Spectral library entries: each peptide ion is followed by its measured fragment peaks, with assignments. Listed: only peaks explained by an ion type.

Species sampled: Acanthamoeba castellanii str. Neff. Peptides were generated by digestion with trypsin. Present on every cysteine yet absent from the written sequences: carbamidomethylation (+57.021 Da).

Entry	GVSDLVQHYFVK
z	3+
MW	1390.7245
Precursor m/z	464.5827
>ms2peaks
101.0715 = 23 [imm(Q)], 110.0717 = 106 [imm(H)], 120.0811 = 143 [imm(F)], 129.1025 = 999 [a2], 130.0863 = 138 [y1-NH3],
136.0757 = 25 [imm(Y)], 147.1128 = 205 [y1], 157.0973 = 163 [b2], 175.0721 = 37 [int(SD-CO)], 187.1076 = 23 [int(VS)],
201.1237 = 45 [int(DL-CO)], 203.0660 = 69 [int(SD)], 229.1189 = 28 [int(DL)], 246.1812 = 56 [y2], 301.1307 = 23 [int(HY)],
316.1504 = 166 [int(SDL)], 393.2490 = 55 [y3], 429.1892 = 28 [int(QHY)], 448.1992 = 22 [int(HYF)], 528.2574 = 30 [int(VQHY)],
547.2643 = 29 [int(HYFV)], 556.3121 = 91 [y4], 693.3741 = 138 [y5], 804.4078 = 123 [y6-NH3], 821.4324 = 166 [y6],
920.4969 = 174 [y7], 1033.5790 = 100 [y8], 1235.6388 = 186 [y10]
Assignment confidence: 99%

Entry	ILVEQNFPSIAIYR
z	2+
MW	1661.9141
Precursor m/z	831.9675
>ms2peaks
101.0716 = 53 [imm(Q)], 120.0814 = 60 [imm(F)], 136.0760 = 137 [imm(Y)], 175.1192 = 98 [y1], 185.1652 = 25 [int(LV-CO)],
199.1809 = 198 [a2], 201.1238 = 45 [int(SI)], 213.1597 = 39 [int(LV)], 227.1757 = 418 [b2], 229.1185 = 72 [int(VE)],
243.1092 = 24 [int(QN)], 258.1086 = 32 [int(EQ)], 298.1776 = 47 [int(PSI)], 326.2443 = 68 [b3], 338.1823 = 73 [y2],
357.1772 = 42 [int(VEQ)], 451.2633 = 36 [y3], 470.2617 = 27 [int(LVEQ)], 522.3050 = 112 [y4], 635.3824 = 24 [y5],
722.4271 = 49 [y6], 819.4731 = 999 [y7], 966.5422 = 292 [y8], 1080.5863 = 461 [y9], 1190.6283 = 49 [y10-H2O],
1191.6160 = 64 [y10-NH3], 1208.6439 = 307 [y10], 1337.6904 = 424 [y11], 1436.7537 = 224 [y12]
Assignment confidence: 99%

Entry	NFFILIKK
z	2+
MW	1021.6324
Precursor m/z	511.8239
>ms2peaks
120.0811 = 999 [imm(F)], 129.1026 = 645 [y1-H2O], 130.0865 = 153 [y1-NH3], 147.1129 = 291 [y1], 234.1237 = 889 [a2],
257.1984 = 65 [y2-H2O], 262.1182 = 247 [b2], 275.2076 = 242 [y2], 374.2445 = 234 [int(FIL)], 388.2910 = 114 [y3],
409.1878 = 166 [b3], 501.3754 = 239 [y4], 614.4599 = 404 [y5], 761.5316 = 678 [y6]
Assignment confidence: 99%

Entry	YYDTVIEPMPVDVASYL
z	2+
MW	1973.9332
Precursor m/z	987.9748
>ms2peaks
136.0757 = 999 [imm(Y)], 169.1337 = 42 [int(PV-CO)], 197.1286 = 37 [int(PV)], 201.1237 = 39 [int(TV)], 215.1028 = 49 [int(VD)],
223.1078 = 253 [int(SY-CO)], 229.1006 = 43 [int(PM)], 243.1342 = 39 [int(IE)], 251.1025 = 160 [int(SY)], 295.1650 = 242 [y2],
298.1398 = 100 [int(DTV-H2O)], 312.1553 = 429 [int(PVD)], 316.1502 = 67 [int(DTV)], 327.1328 = 90 [b2], 362.1349 = 94 [int(YDT-H2O)],
380.1451 = 68 [int(YDT)], 411.2242 = 173 [int(PVDV)], 425.2224 = 107 [int(PMPV)], 442.1603 = 158 [b3], 479.2124 = 68 [int(YDTV)],
482.2623 = 202 [int(PVDVA)], 525.1987 = 139 [b4-H2O], 540.2487 = 276 [int(PMPVD)], 543.2069 = 129 [b4], 569.2913 = 67 [int(PVDVAS)],
614.2828 = 113 [a5], 624.2666 = 235 [b5-H2O], 639.3162 = 118 [int(PMPVDV)], 642.2781 = 229 [b5], 737.3481 = 72 [b6-H2O],
755.3646 = 106 [b6], 863.4476 = 137 [y8], 866.3955 = 68 [b7-H2O], 884.4022 = 107 [b7], 1091.5441 = 105 [y10],
1094.4767 = 56 [b9-H2O], 1112.4977 = 186 [b9]
Assignment confidence: 99%